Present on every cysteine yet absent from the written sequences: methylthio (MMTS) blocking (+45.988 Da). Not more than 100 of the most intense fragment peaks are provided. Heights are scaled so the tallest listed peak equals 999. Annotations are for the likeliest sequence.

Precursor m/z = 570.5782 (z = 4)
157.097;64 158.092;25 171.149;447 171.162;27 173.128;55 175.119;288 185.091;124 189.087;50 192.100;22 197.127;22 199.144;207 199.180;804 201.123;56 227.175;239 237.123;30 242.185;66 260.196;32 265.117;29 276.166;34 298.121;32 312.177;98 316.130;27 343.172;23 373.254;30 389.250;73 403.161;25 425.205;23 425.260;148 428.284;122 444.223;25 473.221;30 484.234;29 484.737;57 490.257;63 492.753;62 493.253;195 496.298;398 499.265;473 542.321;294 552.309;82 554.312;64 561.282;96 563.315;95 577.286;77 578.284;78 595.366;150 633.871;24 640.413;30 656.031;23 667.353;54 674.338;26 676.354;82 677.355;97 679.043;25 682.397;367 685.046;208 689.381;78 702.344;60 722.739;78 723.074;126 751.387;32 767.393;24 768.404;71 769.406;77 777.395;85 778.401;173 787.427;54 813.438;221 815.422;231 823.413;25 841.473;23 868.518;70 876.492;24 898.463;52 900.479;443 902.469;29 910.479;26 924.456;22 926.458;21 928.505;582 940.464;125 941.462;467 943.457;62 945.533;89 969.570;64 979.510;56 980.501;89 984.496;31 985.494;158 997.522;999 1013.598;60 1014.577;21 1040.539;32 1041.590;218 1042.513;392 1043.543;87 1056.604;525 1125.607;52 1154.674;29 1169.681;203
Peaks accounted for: y1 175.119, y2 312.177, y3 425.260, y4 496.298, y5 595.366, y6 682.397, y7 813.438, y9 997.522, y9++ 499.265, y10 1125.607, y10++ 563.315, y17+++ 656.031, y18+++ 685.046, y19+++ 722.739, b2 227.175, b8 928.505, b9 1041.590, b10 1154.674, y1-NH3 158.092, y9-H2O 979.510, y9-NH3 980.501, y9-H2O++ 490.257, y10-H2O++ 554.312, a2 199.180, a9 1013.598, int PS-CO 157.097, int LS-CO 173.128, int PS 185.091, int ST 189.087, int LS 201.123, int LK 242.185, int PSM-H2O 298.121, int PSM 316.130, int PSMS 403.161, int KPSM 444.223, y19+++ M+1 723.074
Likeliest peptide: ILSTLDRELLKPSMSVALHR
Confidence: 99%
Modified residues: none
Intensity explained: 51%
Bonds covered: 14 of 19
Taxon: Saccharomyces cerevisiae
Residues the ladder does not order: T4-E8, P12-S13

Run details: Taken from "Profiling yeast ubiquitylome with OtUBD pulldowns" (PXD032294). Sample origin: Saccharomyces cerevisiae. The sample: material: whole cell lysate, affinity pulldown eluate; medium: YPD; time: mid-exponential phase. Enzymatic digestion was performed using trypsin. Instrument = Q Exactive.